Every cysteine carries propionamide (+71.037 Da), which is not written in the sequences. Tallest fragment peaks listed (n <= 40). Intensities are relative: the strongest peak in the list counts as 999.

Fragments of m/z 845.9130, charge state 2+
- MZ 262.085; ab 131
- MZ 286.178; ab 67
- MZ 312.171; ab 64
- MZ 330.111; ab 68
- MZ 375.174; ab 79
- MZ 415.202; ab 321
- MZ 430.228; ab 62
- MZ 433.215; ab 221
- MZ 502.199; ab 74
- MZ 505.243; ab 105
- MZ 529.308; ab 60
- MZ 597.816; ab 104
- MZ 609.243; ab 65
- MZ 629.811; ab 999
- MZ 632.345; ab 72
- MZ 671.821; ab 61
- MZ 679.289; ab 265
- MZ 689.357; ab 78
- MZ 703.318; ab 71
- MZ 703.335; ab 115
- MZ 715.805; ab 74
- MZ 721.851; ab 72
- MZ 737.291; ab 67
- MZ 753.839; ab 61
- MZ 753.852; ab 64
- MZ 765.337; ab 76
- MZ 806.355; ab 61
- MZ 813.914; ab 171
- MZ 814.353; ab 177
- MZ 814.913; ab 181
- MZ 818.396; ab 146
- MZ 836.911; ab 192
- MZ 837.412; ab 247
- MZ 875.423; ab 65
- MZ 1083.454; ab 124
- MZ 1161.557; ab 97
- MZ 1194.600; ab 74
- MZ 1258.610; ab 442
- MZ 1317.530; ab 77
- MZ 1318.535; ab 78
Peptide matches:
#1 LATM[Oxidation]PPM[Oxidation]VEGEGLASR: good
Mods: oxidation on M4 and oxidation on M7; Formula: C70H119N19O25S2; Monoisotopic mass: 1689.8066 Da; Explained intensity: 58%; Backbone bonds with an ion: 7 of 15; Source protein: Ankyrin-2 (ANK2, Q01484); Taxon: Homo sapiens; Precursor neutral mass: 1689.811 Da
Marked peaks:
* 286.18 = b3
* 415.20 = b4-H2O
* 433.22 = b4
* 629.81 = y12 2+
* 632.35 = y6
* 689.36 = y7
* 703.32 = y13 2+
* 721.85 = y14-CH4SO 2+
* 753.85 = y14 2+
* 813.91 = precursor-CH4SO 2+
* 818.40 = y8
* 836.91 = precursor-H2O 2+
* 837.41 = precursor-NH3 2+
* 1161.56 = y11
* 1258.61 = y12

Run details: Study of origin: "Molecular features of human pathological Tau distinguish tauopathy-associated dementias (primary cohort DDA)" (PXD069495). The sample was sourced from Homo sapiens. Experimental condition: material: cerebral cortex; clinical group: Alzheimer disease; extract: sarkosyl-insoluble fraction. Digest: trypsin. Run on timsTOF Pro.